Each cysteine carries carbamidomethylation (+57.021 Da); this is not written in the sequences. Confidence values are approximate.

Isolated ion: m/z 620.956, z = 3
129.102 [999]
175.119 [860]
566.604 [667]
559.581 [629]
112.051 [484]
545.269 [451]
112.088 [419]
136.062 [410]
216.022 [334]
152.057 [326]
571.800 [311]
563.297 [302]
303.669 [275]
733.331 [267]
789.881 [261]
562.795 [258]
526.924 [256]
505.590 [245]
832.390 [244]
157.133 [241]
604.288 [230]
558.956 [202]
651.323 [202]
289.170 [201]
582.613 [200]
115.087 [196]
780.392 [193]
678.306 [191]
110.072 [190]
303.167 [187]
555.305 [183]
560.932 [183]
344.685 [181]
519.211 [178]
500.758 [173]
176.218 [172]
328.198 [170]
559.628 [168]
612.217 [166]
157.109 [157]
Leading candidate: not identified
Measured neutral mass: 1859.846 Da

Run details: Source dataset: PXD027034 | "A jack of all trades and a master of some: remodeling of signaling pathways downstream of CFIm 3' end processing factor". Sample source (organism): Homo sapiens. The instrument was Q Exactive HF.